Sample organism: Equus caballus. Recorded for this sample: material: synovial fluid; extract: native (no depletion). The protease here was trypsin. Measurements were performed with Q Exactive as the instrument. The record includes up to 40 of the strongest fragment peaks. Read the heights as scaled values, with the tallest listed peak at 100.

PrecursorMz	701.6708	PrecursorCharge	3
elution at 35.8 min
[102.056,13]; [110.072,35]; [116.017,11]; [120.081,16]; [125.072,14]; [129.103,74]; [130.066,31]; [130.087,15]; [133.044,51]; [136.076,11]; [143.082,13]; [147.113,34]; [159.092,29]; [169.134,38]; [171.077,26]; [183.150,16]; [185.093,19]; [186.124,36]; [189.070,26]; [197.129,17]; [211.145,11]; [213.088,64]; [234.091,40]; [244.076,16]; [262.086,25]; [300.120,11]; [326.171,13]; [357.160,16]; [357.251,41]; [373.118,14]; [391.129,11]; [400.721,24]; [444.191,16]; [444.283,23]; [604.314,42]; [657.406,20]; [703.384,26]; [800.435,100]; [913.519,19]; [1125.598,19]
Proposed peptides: {"C[+57.0215]TEEGKWSPDLPVC[+57.0215]SPIK": "high, 99%"}
Mods: carbamidomethylation on C1 and carbamidomethylation on C14
Formula: C91H143N23O30S2
Calculated monoisotopic mass: 2101.9813 Da
Mass error: +4.4 ppm
Bonds covered: 10 of 17
Protein match: Beta-2-glycoprotein 1 (APOH, F6Z041)
Protein's organism: Equus caballus
Residues the ladder does not order: C1-T2, E4-S8, P9-D10, P16-I17
Identified fragments:
  102.056 imm. E
  129.103 y(1)-H2O
  130.087 y(1)-NH3
  133.044 a(1)
  147.113 y(1)
  159.092 imm. W
  169.134 internal-PV-CO
  183.150 internal-LP-CO
  185.093 internal-SP
  186.124 internal-GK
  197.129 internal-PV
  211.145 internal-LP
  213.088 internal-PD
  234.091 a(2)
  244.076 b(2)-H2O
  262.086 b(2)
  300.120 internal-SPD
  326.171 internal-PDL
  357.160 internal-PVC[+57.0215]
  357.251 y(3)
  373.118 b(3)-H2O
  391.129 b(3)
  400.721 y(7)++
  444.191 internal-PVC[+57.0215]S
  444.283 y(4)
  604.314 y(5)
  703.384 y(6)
  800.435 y(7)
  913.519 y(8)
  1125.598 y(10)